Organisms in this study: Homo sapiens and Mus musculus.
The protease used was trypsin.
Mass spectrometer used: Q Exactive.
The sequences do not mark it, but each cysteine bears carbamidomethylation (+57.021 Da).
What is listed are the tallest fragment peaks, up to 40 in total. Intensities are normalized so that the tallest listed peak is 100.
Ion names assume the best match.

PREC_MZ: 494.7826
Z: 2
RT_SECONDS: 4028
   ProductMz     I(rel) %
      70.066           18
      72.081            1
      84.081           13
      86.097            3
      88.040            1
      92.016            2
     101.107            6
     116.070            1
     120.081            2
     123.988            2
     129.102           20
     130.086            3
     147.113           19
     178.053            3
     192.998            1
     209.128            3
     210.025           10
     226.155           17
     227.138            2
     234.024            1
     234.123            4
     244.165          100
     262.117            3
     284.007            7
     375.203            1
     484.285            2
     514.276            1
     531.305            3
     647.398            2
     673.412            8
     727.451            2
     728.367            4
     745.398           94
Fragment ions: immonium P = 70.07; immonium V = 72.08; immonium K-NH3 = 84.08; immonium L/I = 86.10; immonium D = 88.04; immonium K = 101.11; immonium F = 120.08; y1-H2O = 129.10; y1-NH3 = 130.09; y1 = 147.11; y2-H2O = 226.16; y2-NH3 = 227.14; a2 = 234.12; y2 = 244.17; b2 = 262.12; b3 = 375.20; internal LRVD = 484.29; b4-NH3 = 514.28; b4 = 531.31; y6 = 727.45; b6-NH3 = 728.37; b6 = 745.40
Assignment: NFLRVDPK [very high]
Mods: none; Monoisotopic mass: 987.5502 Da; Mass error: +0.5 ppm; Intensity explained: 89%; Observed mass: 987.551 Da